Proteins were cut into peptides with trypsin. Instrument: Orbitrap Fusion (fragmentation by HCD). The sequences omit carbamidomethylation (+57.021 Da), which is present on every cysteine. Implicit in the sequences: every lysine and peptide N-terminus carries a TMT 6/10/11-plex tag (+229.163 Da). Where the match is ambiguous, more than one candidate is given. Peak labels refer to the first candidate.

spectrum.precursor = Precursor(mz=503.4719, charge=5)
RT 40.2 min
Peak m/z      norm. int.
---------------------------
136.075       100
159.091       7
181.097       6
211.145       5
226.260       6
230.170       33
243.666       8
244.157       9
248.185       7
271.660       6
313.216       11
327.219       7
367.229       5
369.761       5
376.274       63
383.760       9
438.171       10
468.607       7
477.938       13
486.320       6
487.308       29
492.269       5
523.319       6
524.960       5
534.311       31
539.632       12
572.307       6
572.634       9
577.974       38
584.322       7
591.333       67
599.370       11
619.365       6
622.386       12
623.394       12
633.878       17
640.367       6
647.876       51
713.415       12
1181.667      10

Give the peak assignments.
y1 +K	376.27
y3 +DQ	619.37
b4++	327.22
b5++ +I	383.76
b7++ +WD	534.31
b8 +N	1181.67
b8++	591.33
b9++ +I	647.88
b10+++ +H	477.94
b12+++ +AN	539.63
b13+++ +D	577.97
y2-H2O	486.32
y2-NH3	487.31
y2-NH3++	244.16
internal-HAND	438.17
Y immonium	136.08
W immonium	159.09
tag ion	230.17

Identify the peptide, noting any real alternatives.
RAPVIWDNIHANDYDQK - firm

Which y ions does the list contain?
y1 and y3.

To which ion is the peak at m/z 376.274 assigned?
That's y1 at m/z 376.274, in other words the last residue (K), charge 1+.

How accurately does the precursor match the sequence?
The calculated m/z is 503.4718, so the error is +0.1 ppm.

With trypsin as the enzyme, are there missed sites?
The peptide has 1, after R1.